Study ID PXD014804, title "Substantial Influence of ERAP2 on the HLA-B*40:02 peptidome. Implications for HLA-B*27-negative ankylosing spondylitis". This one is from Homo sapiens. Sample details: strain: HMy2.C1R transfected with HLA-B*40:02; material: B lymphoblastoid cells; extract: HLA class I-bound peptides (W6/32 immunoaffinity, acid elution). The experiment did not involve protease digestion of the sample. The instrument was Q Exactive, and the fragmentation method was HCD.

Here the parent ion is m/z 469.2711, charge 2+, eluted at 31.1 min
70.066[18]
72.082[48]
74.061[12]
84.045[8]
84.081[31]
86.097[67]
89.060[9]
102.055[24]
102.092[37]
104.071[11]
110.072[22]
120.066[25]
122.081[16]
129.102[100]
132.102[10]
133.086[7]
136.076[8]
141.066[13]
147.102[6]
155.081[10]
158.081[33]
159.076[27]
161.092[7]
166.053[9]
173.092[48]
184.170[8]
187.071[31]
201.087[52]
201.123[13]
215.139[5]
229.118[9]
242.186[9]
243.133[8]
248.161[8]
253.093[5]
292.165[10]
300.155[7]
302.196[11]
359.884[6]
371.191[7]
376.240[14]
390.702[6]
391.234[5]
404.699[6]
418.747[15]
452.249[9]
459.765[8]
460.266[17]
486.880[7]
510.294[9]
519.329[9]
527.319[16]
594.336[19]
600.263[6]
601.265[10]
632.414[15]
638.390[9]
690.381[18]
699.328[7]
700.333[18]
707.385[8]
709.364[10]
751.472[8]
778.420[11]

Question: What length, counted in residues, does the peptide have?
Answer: A total of 8 residues.

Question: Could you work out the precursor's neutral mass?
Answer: 936.528 Da, i.e. (m/z − 1.00728) × 2.

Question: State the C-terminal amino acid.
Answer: T, that is, threonine.

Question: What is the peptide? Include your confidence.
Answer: GELKVYKT
Certainty: 0.99

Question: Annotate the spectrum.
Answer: imm. L/I (86.097) | imm. V (72.082) | b2 (187.071) | imm. K-NH3 (84.081) | a2 (159.076) | y1 (120.066) | y1-H2O (102.055) | b6 (690.381) | prec-H2O²⁺ (460.266) | b5 (527.319) | y6²⁺ (376.240) | imm. T (74.061) | y5 (638.390) | y4 (510.294) | internal KVYK (519.329) | y2 (248.161) | imm. E-H2O (84.045) | y6 (751.472) | imm. Y (136.076) | b3 (300.155) | internal KVY (391.234)